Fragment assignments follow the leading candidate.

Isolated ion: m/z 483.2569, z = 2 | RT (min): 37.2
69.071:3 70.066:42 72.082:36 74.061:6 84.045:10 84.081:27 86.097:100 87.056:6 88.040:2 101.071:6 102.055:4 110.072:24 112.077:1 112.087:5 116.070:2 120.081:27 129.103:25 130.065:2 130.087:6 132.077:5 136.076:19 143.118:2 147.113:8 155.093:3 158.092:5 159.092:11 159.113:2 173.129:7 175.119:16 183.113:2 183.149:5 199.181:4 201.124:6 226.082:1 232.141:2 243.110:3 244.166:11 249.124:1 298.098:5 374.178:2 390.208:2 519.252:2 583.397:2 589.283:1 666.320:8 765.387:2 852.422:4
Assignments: y1 at 175.12, y3 at 390.21, y4 at 519.25, y5 at 666.32, y6 at 765.39, y7 at 852.42, b2 at 201.12, y1-NH3 at 158.09, b2-H2O at 183.11, a2 at 173.13, imm V at 72.08, imm T at 74.06, imm E-H2O at 84.05, imm L/I at 86.10, imm N at 87.06, imm E at 102.06, imm R-NH3 at 112.09, imm F at 120.08
Top candidate: ISVFETNR, near certain, 99%
Monoisotopic mass: 964.4978 Da | Precursor mass error: +1.5 ppm | Share of listed intensity explained: 52% | Bonds covered: 6 of 7 | Observed mass: 964.499 Da

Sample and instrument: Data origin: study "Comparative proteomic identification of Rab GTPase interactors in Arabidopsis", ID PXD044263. The biological material was derived from Arabidopsis thaliana. Sample conditions: strain: Col-0; material: roots; treatment: naphthyl acetic acid; dose: 5 µM; time: 3 days after treatment (17 days growth); medium: 0.3x Murashige and Skoog, 1% sucrose, liquid; extract: anti-GFP co-immunoprecipitation of crosslinked microsomes. Proteolysis: trypsin. Instrument used: Q Exactive.